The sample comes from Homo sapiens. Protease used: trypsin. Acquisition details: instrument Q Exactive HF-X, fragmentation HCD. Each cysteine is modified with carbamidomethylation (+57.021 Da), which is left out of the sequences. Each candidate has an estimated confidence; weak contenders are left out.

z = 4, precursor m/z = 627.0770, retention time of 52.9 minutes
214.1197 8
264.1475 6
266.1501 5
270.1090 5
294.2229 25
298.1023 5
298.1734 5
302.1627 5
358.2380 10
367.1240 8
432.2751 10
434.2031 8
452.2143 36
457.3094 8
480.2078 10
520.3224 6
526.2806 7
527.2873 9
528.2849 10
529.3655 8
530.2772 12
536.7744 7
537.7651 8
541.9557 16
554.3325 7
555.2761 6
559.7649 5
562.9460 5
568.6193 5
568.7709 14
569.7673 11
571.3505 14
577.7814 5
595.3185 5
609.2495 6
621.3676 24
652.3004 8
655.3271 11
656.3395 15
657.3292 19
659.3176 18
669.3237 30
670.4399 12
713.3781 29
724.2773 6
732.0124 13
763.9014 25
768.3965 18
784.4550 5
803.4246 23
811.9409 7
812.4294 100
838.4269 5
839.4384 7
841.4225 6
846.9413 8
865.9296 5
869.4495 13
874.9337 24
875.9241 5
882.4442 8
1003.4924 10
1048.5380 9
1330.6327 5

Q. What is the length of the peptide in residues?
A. A total of 22 residues.

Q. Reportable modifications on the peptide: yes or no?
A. The answer is yes: a SILAC label on K1, phosphorylation on S3, a heavy SILAC label on R13 and a heavy SILAC label on R22.

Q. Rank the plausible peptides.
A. K[+4.0251]GS[+79.9663]VVNVNPTNTR[+6.0201]PQSDTPEIR[+6.0201] 0.99

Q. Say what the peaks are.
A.
y2: 294.2229
y4: 520.3224
y5: 621.3676
y9: 1048.5380
y12++: 713.3781
y13++: 763.9014
y14++: 812.4294
y14+++: 541.9557
y15++: 869.4495
b6: 669.3237
b7: 768.3965
b8: 882.4442
y14-H2O++: 803.4246
b4-H3PO4: 358.2380
b5-H3PO4: 457.3094
b6-H3PO4: 571.3505
b6-NH3: 652.3004
b8-H3PO4: 784.4550
internal VN: 214.1197

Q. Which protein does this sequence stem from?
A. Mitogen-activated protein kinase kinase kinase kinase 4 (MAP4K4, O95819), residues 898 to 919.

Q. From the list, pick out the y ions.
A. y2, y4, y5, y9, y12, y13, y14 and y15.

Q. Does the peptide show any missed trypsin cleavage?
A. Missed sites: 0.